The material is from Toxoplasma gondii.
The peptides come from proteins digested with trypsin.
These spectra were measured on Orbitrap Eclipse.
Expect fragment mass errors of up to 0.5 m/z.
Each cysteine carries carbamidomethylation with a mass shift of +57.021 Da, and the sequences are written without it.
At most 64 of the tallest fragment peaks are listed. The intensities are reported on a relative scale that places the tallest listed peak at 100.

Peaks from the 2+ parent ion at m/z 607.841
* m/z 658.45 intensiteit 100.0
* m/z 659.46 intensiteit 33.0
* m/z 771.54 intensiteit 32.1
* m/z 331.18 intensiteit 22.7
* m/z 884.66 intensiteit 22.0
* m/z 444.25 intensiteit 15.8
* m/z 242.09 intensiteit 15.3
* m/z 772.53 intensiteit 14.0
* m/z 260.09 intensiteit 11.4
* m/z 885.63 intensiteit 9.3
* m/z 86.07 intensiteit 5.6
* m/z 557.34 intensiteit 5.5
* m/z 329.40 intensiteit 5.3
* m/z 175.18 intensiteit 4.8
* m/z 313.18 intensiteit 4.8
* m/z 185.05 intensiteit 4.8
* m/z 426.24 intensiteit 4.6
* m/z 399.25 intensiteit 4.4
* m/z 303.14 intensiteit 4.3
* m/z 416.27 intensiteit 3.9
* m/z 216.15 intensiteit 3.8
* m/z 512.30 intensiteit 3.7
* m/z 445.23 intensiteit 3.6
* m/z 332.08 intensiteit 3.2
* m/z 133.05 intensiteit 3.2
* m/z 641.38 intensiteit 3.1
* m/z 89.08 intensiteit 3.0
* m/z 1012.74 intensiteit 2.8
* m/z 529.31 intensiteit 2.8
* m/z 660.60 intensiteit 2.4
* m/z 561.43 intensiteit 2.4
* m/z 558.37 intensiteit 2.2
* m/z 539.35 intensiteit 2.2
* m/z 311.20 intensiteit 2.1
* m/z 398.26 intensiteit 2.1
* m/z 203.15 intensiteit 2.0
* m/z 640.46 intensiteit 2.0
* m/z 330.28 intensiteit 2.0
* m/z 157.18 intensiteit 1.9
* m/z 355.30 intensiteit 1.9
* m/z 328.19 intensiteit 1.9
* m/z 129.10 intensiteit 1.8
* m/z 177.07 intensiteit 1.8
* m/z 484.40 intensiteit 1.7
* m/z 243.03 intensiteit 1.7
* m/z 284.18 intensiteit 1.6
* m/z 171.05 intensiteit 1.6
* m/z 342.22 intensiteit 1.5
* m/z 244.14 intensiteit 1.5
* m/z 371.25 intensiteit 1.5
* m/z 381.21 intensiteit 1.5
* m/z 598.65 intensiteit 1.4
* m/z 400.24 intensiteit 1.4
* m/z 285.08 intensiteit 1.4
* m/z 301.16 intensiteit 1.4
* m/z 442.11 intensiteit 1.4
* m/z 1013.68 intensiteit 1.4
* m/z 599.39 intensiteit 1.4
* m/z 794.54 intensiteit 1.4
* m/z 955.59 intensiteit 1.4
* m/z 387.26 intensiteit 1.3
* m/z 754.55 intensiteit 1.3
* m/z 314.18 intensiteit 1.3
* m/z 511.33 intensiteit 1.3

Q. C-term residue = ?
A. R = arginine.

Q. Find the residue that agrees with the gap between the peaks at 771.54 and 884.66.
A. The match is leucine or isoleucine (L/I): gap 113.12, residue mass 113.08.

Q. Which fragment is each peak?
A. 658.45 (y6), 659.46 (y6 iso1), 771.54 (y7), 331.18 (b4), 884.66 (y8), 444.25 (b5), 242.09 (b3-H2O), 772.53 (y7 iso1), 260.09 (b3), 885.63 (y8 iso1), 86.07 (Imm-L/I), 557.34 (b6), 313.18 (b4-H2O), 185.05 (b2-H2O), 426.24 (b5-H2O), 303.14 (a4), 416.27 (a5), 445.23 (b5 iso1), 641.38 (y6-NH3), 1012.74 (y10), 529.31 (a6), 561.43 (y5), 558.37 (b6 iso1), 539.35 (b6-H2O), 203.15 (b2), 1013.68 (y10 iso1)

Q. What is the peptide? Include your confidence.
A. DSGALLPSSLVR
Estimated confidence: firm, 99%

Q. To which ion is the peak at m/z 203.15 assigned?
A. The m/z 203.15 peak is b2, meaning the first 2 residues (DS), charge 1+.

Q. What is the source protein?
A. Uncharacterized protein (TGME49_250820, A0A125YIE5), residues 989 to 1000.

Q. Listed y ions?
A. y5, y6, y7, y8 and y10.

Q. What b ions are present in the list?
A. b2, b3, b4, b5 and b6.